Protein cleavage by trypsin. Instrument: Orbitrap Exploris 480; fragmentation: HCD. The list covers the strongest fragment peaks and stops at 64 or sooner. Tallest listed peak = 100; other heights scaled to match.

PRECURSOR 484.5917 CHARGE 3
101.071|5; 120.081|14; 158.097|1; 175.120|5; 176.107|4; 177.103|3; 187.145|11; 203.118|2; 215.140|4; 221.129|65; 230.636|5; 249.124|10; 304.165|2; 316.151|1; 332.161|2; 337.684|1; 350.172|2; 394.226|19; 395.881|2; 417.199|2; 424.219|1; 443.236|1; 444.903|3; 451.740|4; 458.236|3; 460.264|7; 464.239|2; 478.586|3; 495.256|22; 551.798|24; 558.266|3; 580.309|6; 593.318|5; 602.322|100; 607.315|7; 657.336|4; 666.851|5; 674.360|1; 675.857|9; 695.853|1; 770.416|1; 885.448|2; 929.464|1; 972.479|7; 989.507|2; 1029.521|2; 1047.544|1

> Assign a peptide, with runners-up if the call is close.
{"TFTLSDIVDRER": "99%"}

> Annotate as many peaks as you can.
175.12,y1
304.17,y2
460.26,y3
230.64,y3^2
674.36,y5
337.68,y5^2
394.23,y6^2
451.74,y7^2
989.51,y8
495.26,y8^2
551.80,y9^2
602.32,y10^2
675.86,y11^2
249.12,b2
350.17,b3
443.24,y3-NH3
558.27,y4-NH3
657.34,y5-NH3
770.42,y6-NH3
885.45,y7-NH3
972.48,y8-NH3
593.32,y10-H2O^2
666.85,y11-H2O^2
332.16,b3-H2O
221.13,a2
478.59,prec-H2O^3
187.15,int(TL-CO)
215.14,int(TL)
316.15,int(LSD)
417.20,int(TLSD)
120.08,Imm-F